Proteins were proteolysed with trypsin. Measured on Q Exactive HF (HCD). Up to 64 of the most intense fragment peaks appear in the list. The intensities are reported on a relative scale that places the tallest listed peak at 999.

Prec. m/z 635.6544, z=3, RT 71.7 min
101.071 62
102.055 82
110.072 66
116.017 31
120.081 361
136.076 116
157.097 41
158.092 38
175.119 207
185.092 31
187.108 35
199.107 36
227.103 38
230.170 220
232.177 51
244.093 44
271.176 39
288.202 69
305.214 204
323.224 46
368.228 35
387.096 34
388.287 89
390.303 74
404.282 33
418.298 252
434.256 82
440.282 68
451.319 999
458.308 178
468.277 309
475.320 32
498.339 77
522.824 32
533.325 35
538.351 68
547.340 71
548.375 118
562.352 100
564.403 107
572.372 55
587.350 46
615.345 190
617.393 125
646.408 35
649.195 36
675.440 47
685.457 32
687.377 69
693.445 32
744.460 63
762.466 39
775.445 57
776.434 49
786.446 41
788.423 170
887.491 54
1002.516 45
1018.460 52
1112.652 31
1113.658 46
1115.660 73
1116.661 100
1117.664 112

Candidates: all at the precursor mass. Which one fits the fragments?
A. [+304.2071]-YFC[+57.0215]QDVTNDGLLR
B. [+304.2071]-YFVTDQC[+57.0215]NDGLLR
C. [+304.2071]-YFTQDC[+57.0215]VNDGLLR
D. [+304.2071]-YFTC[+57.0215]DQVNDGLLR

A, that is, [+304.2071]-YFC[+57.0215]QDVTNDGLLR. Compare the matched b and y ions: 10 for A, 6 for B, 7 for C and 7 for D.

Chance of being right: 99%
Marked peaks: F immonium 120.081, b1+ 468.277, y1+ 175.119, intact tag 305.214, b2+ 615.345, y4+ 458.308, y7+ 788.423, Y immonium 136.076, y2+ 288.202, y6+ 687.377, a1+ 440.282, Q immonium 101.071, y8+ 887.491, b5+ 1018.460, a2+ 587.350, y9+ 1002.516, y2-NH3+ 271.176, y1-NH3+ 158.092